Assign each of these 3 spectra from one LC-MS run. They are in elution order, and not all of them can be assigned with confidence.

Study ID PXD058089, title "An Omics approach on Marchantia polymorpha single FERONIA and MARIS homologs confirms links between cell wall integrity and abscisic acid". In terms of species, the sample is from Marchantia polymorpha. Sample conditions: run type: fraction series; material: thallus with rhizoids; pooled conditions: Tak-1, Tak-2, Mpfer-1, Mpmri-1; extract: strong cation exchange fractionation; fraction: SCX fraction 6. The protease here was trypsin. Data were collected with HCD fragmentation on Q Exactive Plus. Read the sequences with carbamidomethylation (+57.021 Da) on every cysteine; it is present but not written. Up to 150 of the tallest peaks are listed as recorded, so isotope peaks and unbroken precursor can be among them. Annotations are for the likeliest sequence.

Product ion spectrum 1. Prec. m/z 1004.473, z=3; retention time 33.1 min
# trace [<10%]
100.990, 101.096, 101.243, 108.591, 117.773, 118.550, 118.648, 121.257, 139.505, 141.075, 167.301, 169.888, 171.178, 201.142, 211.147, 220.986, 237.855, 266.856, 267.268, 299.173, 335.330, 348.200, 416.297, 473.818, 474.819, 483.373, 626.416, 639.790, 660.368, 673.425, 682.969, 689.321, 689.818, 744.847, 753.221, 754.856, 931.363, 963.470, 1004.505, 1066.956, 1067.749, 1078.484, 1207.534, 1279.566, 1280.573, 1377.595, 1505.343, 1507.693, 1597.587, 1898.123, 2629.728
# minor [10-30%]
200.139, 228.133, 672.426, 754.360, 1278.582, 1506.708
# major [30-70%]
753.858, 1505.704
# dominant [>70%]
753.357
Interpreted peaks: no ion series assigned
Call: no confident match

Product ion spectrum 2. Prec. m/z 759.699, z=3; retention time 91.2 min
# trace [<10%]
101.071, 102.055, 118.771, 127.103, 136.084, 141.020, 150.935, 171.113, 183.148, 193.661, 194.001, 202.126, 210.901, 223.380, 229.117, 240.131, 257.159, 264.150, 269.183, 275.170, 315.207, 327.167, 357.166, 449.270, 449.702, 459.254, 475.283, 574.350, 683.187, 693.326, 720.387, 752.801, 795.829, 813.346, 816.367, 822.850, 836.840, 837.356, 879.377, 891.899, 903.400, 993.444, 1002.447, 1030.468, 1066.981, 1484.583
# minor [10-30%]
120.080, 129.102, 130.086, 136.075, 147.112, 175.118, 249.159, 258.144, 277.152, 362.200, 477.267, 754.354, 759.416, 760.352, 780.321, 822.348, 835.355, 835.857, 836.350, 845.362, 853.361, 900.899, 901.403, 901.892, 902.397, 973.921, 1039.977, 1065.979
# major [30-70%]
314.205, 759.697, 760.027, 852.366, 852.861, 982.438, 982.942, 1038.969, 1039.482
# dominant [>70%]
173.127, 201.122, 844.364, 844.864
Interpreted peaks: 147.11 (y1) | 275.17 (y2) | 362.20 (y3) | 475.28 (y4) | 574.35 (y5) | 795.83 (y14 2+) | 844.36 (y15 2+) | 900.90 (y16 2+) | 982.44 (y17 2+) | 1038.97 (y18 2+) | 201.12 (b2) | 314.21 (b3) | 477.27 (b4) | 129.10 (y1-H2O) | 130.09 (y1-NH3) | 257.16 (y2-H2O) | 258.14 (y2-NH3) | 835.36 (y15-H2O 2+) | 835.86 (y15-NH3 2+) | 891.90 (y16-H2O 2+) | 973.92 (y17-NH3 2+) | 1030.47 (y18-NH3 2+) | 459.25 (b4-H2O) | 173.13 (a2) | 449.27 (a4) | 759.70 (parent 3+) | 249.16 (internal LY-CO) | 277.15 (internal LY) | 101.07 (imm. Q) | 136.08 (imm. Y) | 202.13 (b2 isotope) | 315.21 (b3 isotope) | 760.03 (parent 3+ isotope) | 844.86 (y15 2+ isotope) | 845.36 (y15 2+ 2nd isotope) | 901.40 (y16 2+ isotope) | 982.94 (y17 2+ isotope)
Call: SLLYIPGMAPYNTEDVLSQK with a calcium ion in place of two protons (+37.947 Da); the site is not settled
Posterior probability: 0.90
Alternative assignments: none

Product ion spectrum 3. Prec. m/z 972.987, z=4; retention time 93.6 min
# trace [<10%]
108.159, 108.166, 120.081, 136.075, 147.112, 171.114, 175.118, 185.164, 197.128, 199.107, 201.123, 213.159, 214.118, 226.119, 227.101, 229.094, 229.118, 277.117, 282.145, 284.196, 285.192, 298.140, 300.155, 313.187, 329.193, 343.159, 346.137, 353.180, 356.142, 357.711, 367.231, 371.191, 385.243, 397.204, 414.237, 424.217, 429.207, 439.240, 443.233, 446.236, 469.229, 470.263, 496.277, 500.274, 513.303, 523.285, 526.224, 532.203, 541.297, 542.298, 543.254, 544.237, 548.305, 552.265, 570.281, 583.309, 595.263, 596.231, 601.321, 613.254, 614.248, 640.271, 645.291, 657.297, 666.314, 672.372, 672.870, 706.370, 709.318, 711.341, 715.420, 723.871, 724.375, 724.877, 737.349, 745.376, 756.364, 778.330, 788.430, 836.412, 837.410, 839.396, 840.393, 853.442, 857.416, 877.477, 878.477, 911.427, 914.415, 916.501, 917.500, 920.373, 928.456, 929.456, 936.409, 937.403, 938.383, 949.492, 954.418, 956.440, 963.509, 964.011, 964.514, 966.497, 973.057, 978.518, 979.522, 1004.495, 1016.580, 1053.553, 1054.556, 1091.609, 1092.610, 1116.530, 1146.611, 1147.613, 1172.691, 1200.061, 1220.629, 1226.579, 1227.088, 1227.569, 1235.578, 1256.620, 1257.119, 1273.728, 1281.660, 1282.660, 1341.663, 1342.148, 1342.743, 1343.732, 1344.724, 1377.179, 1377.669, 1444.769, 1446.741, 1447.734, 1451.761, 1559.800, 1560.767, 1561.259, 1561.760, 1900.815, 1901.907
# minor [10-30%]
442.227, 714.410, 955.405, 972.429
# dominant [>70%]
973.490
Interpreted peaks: 175.12 (y1) | 714.41 (y6) | 357.71 (y6 2+) | 877.48 (y7) | 439.24 (y7 2+) | 978.52 (y8) | 1091.61 (y9) | 1220.63 (y10) | 1446.74 (y12) | 723.87 (y12 2+) | 1560.77 (y28 2+) | 229.12 (b2) | 300.16 (b3) | 371.19 (b4) | 442.23 (b5) | 541.30 (b6) | 282.15 (b3-H2O) | 353.18 (b4-H2O) | 424.22 (b5-H2O) | 523.29 (b6-H2O) | 201.12 (a2) | 513.30 (a6) | 214.12 (internal AAA) | 284.20 (internal AVI) | 298.14 (internal PEA) | 313.19 (internal VAAA) | 343.16 (internal EAAA) | 356.14 (internal EPE) | 397.20 (internal AVPE) | 469.23 (internal PEEL) | 136.08 (imm. Y) | 443.23 (b5 isotope) | 542.30 (b6 isotope) | 715.42 (y6 isotope) | 724.38 (y12 2+ isotope) | 724.88 (y12 2+ 2nd isotope) | 878.48 (y7 isotope) | 979.52 (y8 isotope) | 1092.61 (y9 isotope) | 1447.73 (y12 isotope) | 1561.26 (y28 2+ isotope) | 1561.76 (y28 2+ 2nd isotope)
Call: EVAAAVPEPEAAAAVIAEEEKDSYPEELTYPTELVR via the M+2 peak
Posterior probability: 0.90
Alternative assignments: none
PTMs: none
Molecular formula: C172H268N40O62
Order not shown by the fragments: E1-V2, P7-E8, P9-Y24, P25-E26, P31-V35